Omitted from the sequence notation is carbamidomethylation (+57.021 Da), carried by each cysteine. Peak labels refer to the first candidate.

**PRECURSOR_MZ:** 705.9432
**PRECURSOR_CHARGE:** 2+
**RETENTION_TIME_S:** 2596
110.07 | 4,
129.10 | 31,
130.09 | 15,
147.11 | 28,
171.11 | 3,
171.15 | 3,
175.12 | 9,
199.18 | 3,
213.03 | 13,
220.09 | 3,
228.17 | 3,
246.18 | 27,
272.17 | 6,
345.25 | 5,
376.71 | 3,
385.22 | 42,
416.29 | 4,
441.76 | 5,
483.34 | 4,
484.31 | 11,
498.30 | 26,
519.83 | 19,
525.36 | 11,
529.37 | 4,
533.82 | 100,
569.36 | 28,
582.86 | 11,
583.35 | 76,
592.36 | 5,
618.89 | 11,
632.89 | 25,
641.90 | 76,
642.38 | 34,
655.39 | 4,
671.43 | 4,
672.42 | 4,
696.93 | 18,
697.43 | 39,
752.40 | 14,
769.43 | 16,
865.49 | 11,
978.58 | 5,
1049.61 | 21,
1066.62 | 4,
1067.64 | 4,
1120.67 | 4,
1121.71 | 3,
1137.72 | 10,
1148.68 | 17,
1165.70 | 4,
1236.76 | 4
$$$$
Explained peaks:
  147.11 y1
  246.18 y2
  345.25 y3
  416.29 y4
  529.37 y5
  525.36 b4
  769.43 b6
  385.22 b6++
  441.76 b7++
  498.30 b8++
  533.82 b9++
  1165.70 b10
  583.35 b10++
  632.89 b11++
  129.10 y1-H2O
  130.09 y1-NH3
  228.17 y2-H2O
  752.40 b6-NH3
  376.71 b6-NH3++
  865.49 b7-NH3
  978.58 b8-NH3
  1049.61 b9-NH3
  1148.68 b10-NH3
  696.93 precursor-H2O++
  697.43 precursor-NH3++
  171.11 int(AV)
Top hit: VLRREDILAVVK (confidence 99%)
Modifications: none
Calculated monoisotopic mass: 1409.8718 Da
Mass error: +0.0 ppm
Share of listed intensity explained: 66%
Bonds covered: 7 of 11
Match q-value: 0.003
Protein: DNA-directed RNA polymerase subunit beta (rpoB, N0BCF3)
Residues: 428-439
Observed mass: 1409.872 Da

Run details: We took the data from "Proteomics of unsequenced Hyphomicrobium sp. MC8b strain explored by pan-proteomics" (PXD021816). The sample comes from Hyphomicrobium sp. MC8b. Recorded for this sample: strain: MC8b; material: cells; medium: mineral minimal medium; time: exponential phase; genome: PRJEB40967. Digest: trypsin. Mass spectrometer used: Q Exactive HF.